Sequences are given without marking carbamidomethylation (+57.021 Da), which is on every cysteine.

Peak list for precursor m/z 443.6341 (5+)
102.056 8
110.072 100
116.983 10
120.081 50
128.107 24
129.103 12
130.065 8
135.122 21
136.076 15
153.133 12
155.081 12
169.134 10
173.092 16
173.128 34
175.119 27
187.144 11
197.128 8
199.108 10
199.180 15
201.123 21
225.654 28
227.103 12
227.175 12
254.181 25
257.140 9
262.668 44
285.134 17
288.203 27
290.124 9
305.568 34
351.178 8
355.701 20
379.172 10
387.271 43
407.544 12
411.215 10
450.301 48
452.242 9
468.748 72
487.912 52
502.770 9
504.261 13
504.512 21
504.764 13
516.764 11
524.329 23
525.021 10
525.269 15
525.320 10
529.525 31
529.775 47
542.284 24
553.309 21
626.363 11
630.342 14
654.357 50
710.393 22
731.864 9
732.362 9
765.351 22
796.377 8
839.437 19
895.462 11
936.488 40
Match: VTLRGPEPGSHFPEGEHVIR
Probability: 0.99
Formula: C98H152N30O29 | Error: -0.0 ppm | Explained intensity: 52% | Backbone bonds with an ion: 11 of 19 | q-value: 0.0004 | Protein: Sushi repeat-containing protein SRPX2 (Srpx2, Q8R054) | Protein positions: 224-243 | Organism: Mus musculus
Annotation: 175.119 -> y1; 288.203 -> y2; 387.271 -> y3; 524.329 -> y4; 262.668 -> y4^2; 710.393 -> y6; 355.701 -> y6^2; 839.437 -> y7; 936.488 -> y8; 468.748 -> y8^2; 542.284 -> y9^2; 407.544 -> y10^3; 487.912 -> y13^3; 201.123 -> b2; 411.215 -> y7-H2O^2; 173.128 -> a2; 155.081 -> int GP; 199.108 -> int PE-CO; 227.103 -> int PE; 257.140 -> int HF-CO; 285.134 -> int HF; 379.172 -> int PGSH; 102.056 -> E immonium; 110.072 -> H immonium; 120.081 -> F immonium

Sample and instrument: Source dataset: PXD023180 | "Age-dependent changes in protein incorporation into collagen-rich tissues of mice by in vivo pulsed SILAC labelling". Organism(s): Mus musculus. Conditions of this sample: treatment: pulsed SILAC heavy lysine diet. Protease used: trypsin. Tandem mass spectra were obtained by HCD.